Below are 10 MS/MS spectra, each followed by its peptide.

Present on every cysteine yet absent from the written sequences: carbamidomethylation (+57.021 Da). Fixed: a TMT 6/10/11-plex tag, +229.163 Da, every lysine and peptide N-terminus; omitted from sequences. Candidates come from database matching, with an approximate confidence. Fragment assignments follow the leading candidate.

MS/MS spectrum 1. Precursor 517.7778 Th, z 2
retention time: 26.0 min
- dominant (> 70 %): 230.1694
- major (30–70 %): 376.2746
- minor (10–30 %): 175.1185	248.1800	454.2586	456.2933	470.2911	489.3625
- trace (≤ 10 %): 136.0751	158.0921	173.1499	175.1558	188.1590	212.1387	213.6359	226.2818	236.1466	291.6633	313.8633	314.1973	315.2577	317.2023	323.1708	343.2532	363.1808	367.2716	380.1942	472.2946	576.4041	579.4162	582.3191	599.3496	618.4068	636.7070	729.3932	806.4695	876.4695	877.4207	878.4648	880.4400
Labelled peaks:
| m/z | ion |
|---|---|
| 175.1185 | y1 +R |
| 363.1808 | y3 +GM |
| 343.2532 | b1 +L |
| 472.2946 | b2 +E |
| 729.3932 | b5 +AEG |
| 158.0921 | y1-NH3 |
| 315.2577 | a1 |
| 230.1694 | whole tag |
Likeliest peptide: LEAEGMR (0.90)
PTMs: only the fixed ones | From protein: Helicase SRCAP (SRCAP, Q6ZRS2) | Residues the ladder does not order: A3-E4

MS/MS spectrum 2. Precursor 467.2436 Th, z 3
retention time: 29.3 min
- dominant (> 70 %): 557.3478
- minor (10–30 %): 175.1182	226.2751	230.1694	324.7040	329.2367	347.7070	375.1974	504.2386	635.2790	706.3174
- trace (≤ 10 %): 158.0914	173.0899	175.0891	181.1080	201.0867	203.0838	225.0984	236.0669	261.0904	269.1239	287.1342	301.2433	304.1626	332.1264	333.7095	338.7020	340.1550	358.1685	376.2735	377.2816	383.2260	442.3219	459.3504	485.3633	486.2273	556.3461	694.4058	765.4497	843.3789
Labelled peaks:
| m/z | ion |
|---|---|
| 175.1182 | y1 +R |
| 304.1626 | y2 +E |
| 375.1974 | y3 +A |
| 504.2386 | y4 +E |
| 635.2790 | y5 +M |
| 706.3174 | y6 +A |
| 843.3789 | y7 +H |
| 329.2367 | b1 +V |
| 442.3219 | b2 +L |
| 557.3478 | b3 +D |
| 694.4058 | b4 +H |
| 347.7070 | b4++ |
| 765.4497 | b5 +A |
| 383.2260 | b5++ |
| 158.0914 | y1-NH3 |
| 287.1342 | y2-NH3 |
| 358.1685 | y3-NH3 |
| 486.2273 | y4-H2O |
| 338.7020 | b4-H2O++ |
| 301.2433 | a1 |
| 173.0899 | internal-EA-CO |
| 175.0891 | internal-AM-CO |
| 201.0867 | internal-EA |
| 203.0838 | internal-AM |
| 261.0904 | internal-ME |
| 332.1264 | internal-AME |
| 230.1694 | whole tag |
Likeliest peptide: VLDHAMEAER (0.99)
PTMs: only the fixed ones | From protein: Spectrin beta chain, non-erythrocytic 2 (SPTBN2, O15020) | Residues the ladder does not order: none

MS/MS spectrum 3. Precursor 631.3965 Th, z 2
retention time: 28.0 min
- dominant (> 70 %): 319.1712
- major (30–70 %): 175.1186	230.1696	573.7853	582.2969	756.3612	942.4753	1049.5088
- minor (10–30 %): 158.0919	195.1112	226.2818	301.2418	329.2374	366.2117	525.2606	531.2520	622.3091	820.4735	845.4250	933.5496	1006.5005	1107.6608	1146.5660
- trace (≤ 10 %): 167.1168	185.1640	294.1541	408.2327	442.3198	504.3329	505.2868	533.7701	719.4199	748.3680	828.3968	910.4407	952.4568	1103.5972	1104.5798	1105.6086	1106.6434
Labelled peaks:
| m/z | ion |
|---|---|
| 504.3329 | y3 +AGK |
| 719.4199 | y5 +SQ |
| 820.4735 | y6 +T |
| 933.5496 | y7 +I |
| 329.2374 | b1 +V |
| 442.3198 | b2 +I |
| 301.2418 | a1 |
| 230.1696 | whole tag |
Likeliest peptide: VITSQAGK (0.90)
PTMs: only the fixed ones | From protein: Myocyte-specific enhancer factor 2D (MEF2D, Q14814) | Residues the ladder does not order: S4-Q5, A6-K8

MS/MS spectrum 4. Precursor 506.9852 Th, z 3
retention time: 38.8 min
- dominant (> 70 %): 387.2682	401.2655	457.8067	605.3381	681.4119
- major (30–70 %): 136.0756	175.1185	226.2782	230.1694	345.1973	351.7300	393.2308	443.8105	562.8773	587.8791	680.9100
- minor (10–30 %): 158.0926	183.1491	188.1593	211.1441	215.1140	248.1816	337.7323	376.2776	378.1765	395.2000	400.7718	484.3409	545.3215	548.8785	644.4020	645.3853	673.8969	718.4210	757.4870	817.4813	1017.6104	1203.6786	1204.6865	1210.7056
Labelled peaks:
| m/z | ion |
|---|---|
| 175.1185 | y1 +R |
| 395.2000 | y3 +YG |
| 605.3381 | y5 +PL |
| 718.4210 | y6 +I |
| 817.4813 | y7 +V |
| 587.8791 | y8++ +K |
| 345.1973 | b1 +D |
| 351.7300 | b2++ +K |
| 401.2655 | b3++ +V |
| 457.8067 | b4++ +I |
| 562.8773 | b6++ +PL |
| 644.4020 | b7++ +Y |
| 158.0926 | y1-NH3 |
| 215.1140 | y2-NH3 |
| 378.1765 | y3-NH3 |
| 183.1491 | internal-IP-CO |
| 211.1441 | internal-IP |
| 136.0756 | immonium Y |
| 230.1694 | whole tag |
Likeliest peptide: DKVIPLYGR (0.99)
PTMs: only the fixed ones | From protein: E3 ubiquitin-protein ligase RNF185 (RNF185, Q96GF1) | Residues the ladder does not order: P5-L6

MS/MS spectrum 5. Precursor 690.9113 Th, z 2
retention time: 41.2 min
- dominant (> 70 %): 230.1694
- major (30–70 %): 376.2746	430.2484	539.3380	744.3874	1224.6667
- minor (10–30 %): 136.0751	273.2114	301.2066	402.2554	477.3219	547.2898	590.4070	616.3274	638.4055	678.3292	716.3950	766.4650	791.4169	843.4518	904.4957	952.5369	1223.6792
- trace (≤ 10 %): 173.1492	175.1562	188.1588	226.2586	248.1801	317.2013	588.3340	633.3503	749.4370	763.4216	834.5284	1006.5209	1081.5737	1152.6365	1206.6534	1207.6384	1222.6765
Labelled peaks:
| m/z | ion |
|---|---|
| 376.2746 | y1 +K |
| 477.3219 | y2 +T |
| 590.4070 | y3 +L |
| 834.5284 | y5 +MI |
| 317.2013 | b1 +S |
| 547.2898 | b3 +TE |
| 678.3292 | b4 +M |
| 791.4169 | b5 +I |
| 904.4957 | b6 +L |
| 763.4216 | a5 |
| 230.1694 | whole tag |
Likeliest peptide: STEMILTK (0.99)
PTMs: only the fixed ones | From protein: MAX gene-associated protein (MGA, Q8IWI9) | Residues the ladder does not order: T2-E3

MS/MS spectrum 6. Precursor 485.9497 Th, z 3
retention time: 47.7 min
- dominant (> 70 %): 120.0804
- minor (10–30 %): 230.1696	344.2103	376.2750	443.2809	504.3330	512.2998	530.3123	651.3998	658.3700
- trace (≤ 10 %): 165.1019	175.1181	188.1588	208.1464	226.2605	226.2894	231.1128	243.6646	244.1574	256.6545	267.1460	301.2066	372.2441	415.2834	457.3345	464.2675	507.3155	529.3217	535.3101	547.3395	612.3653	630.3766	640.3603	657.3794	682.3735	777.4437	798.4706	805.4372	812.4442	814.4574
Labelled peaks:
| m/z | ion |
|---|---|
| 376.2750 | y1 +K |
| 504.3330 | y2 +Q |
| 651.3998 | y3 +F |
| 798.4706 | y4 +F |
| 344.2103 | b1 +N |
| 443.2809 | b2 +V |
| 530.3123 | b3 +S |
| 658.3700 | b4 +Q |
| 805.4372 | b5 +F |
| 244.1574 | y2-NH3++ |
| 512.2998 | b3-H2O |
| 640.3603 | b4-H2O |
| 415.2834 | a2 |
| 630.3766 | a4 |
| 777.4437 | a5 |
| 120.0804 | immonium F |
| 230.1696 | whole tag |
Likeliest peptide: NVSQFFQK (0.99)
PTMs: only the fixed ones | From protein: Serine/threonine-protein kinase RIO3 (RIOK3, O14730) | Residues the ladder does not order: none

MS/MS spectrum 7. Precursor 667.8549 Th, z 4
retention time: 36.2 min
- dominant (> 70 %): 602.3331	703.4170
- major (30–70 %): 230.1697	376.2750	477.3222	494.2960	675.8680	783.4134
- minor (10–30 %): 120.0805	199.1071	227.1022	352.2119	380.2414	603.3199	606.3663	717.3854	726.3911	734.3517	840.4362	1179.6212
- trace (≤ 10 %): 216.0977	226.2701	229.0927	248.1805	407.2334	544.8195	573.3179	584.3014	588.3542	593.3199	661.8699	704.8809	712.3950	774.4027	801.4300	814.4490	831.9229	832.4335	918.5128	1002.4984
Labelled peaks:
| m/z | ion |
|---|---|
| 376.2750 | y1 +K |
| 477.3222 | y2 +T |
| 606.3663 | y3 +E |
| 703.4170 | y4 +P |
| 352.2119 | y4++ |
| 918.5128 | y6 +SQ |
| 380.2414 | b3++ +GKD |
| 494.2960 | b5++ +LD |
| 544.8195 | b6++ +T |
| 602.3331 | b7++ +D |
| 675.8680 | b8++ +F |
| 726.3911 | b9++ +T |
| 783.4134 | b10++ +N |
| 840.4362 | b11++ +N |
| 588.3542 | y3-H2O |
| 814.4490 | y5-NH3 |
| 407.2334 | y5-H2O++ |
| 717.3854 | b9-H2O++ |
| 774.4027 | b10-H2O++ |
| 831.9229 | b11-NH3++ |
| 199.1071 | internal-PE-CO |
| 216.0977 | internal-TN |
| 227.1022 | internal-PE |
| 229.0927 | internal-NN |
| 120.0805 | immonium F |
| 230.1697 | whole tag |
Likeliest peptide: GKDLDTDFTNNASQPETK (0.99)
PTMs: only the fixed ones | From protein: Carboxypeptidase D (CPD, O75976) | Residues the ladder does not order: G1-D3, L4-D5, S13-Q14

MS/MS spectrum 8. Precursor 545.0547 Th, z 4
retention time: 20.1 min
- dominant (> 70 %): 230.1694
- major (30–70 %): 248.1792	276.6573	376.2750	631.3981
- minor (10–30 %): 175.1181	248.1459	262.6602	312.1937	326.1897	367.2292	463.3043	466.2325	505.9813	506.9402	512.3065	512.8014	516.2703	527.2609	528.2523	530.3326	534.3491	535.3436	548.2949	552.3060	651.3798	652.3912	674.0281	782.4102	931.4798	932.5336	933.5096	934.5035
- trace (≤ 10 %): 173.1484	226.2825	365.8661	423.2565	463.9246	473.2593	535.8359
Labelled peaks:
| m/z | ion |
|---|---|
| 376.2750 | y1 +K |
| 463.3043 | y2 +S |
| 534.3491 | y3 +A |
| 631.3981 | y4 +P |
| 931.4798 | b6 |
| 466.2325 | b6++ |
| 473.2593 | b8+++ +KE |
| 516.2703 | b9+++ +E |
| 230.1694 | whole tag |
Likeliest peptide: AREETDKEEPASK (0.99)
PTMs: only the fixed ones | From protein: Lupus La protein (SSB, P05455) | Residues the ladder does not order: A1-D6, K7-E8

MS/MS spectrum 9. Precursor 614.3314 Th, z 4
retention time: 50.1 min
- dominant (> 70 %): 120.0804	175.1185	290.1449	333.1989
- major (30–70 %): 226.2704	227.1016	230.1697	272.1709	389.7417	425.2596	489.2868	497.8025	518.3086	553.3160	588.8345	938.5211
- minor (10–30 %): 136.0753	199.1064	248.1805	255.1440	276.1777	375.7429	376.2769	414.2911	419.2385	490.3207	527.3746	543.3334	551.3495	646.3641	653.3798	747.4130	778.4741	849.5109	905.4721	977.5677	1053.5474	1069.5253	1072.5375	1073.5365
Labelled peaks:
| m/z | ion |
|---|---|
| 175.1185 | y1 +R |
| 272.1709 | y2 +P |
| 419.2385 | y3 +F |
| 518.3086 | y4 +V |
| 646.3641 | y5 +Q |
| 747.4130 | y6 +T |
| 905.4721 | y8 +SA |
| 414.2911 | b2 +AL |
| 551.3495 | b3 +H |
| 276.1777 | b3++ |
| 333.1989 | b4++ +N |
| 778.4741 | b5 +L |
| 389.7417 | b5++ |
| 849.5109 | b6 +A |
| 425.2596 | b6++ |
| 977.5677 | b7 +Q |
| 489.2868 | b7++ |
| 553.3160 | b8++ +Q |
| 588.8345 | b9++ +A |
| 255.1440 | y2-NH3 |
| 199.1064 | internal-PE-CO |
| 227.1016 | internal-PE |
| 120.0804 | immonium F |
| 230.1697 | whole tag |
Likeliest peptide: ALHNLAQQAPEFSATQVFPR (0.99)
PTMs: only the fixed ones | From protein: Tubulin-specific chaperone D (TBCD, Q9BTW9) | Residues the ladder does not order: A1-L2, P10-F12, S13-A14

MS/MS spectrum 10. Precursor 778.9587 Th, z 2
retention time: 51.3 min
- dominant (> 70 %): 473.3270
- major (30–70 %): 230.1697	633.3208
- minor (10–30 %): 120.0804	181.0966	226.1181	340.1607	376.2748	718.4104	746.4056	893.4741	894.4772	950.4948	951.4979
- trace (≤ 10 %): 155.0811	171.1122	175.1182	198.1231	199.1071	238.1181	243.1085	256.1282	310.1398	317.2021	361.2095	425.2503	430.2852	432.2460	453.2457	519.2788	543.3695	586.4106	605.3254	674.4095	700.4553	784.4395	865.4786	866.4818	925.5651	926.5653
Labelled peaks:
| m/z | ion |
|---|---|
| 376.2748 | y1 +K |
| 784.4395 | y5 |
| 317.2021 | b1 +S |
| 430.2852 | b2 +L |
| 543.3695 | b3 +L |
| 674.4095 | b4 +M |
| 866.4818 | y6-NH3 |
| 230.1697 | whole tag |
Likeliest peptide: SLLMVTSGYK (0.90)
PTMs: only the fixed ones | From protein: Protein EFR3 homolog A (EFR3A, Q14156) | Residues the ladder does not order: T6-Y9

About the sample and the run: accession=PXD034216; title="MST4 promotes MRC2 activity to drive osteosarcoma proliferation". Organism(s): Homo sapiens. Sample conditions: strain: SaOS-2; material: osteosarcoma cells; tmt mix: MST4 overexpression and empty vector control, three replicates each. The proteins were cleaved with trypsin. Recorded with HCD fragmentation (instrument: Orbitrap Fusion).